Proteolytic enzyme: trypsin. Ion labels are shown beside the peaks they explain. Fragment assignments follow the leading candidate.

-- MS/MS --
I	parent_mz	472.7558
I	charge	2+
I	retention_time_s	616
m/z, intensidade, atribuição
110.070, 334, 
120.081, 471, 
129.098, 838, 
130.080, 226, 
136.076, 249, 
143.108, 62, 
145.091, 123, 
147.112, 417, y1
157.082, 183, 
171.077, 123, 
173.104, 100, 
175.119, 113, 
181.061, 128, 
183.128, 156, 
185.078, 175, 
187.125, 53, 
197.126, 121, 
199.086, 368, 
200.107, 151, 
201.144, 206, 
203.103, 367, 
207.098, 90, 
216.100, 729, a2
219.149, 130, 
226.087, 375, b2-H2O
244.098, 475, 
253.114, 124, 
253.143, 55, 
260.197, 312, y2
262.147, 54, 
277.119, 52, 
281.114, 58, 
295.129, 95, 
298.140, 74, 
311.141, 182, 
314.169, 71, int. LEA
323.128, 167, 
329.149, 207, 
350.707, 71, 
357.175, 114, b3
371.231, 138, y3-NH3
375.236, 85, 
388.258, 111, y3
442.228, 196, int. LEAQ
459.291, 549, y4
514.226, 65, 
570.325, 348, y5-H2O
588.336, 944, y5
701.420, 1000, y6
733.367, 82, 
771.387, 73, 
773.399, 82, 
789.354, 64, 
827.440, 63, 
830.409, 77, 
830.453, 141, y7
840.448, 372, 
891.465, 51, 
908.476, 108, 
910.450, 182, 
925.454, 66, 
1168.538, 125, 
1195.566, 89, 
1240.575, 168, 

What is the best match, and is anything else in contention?
  NELEAQLK: high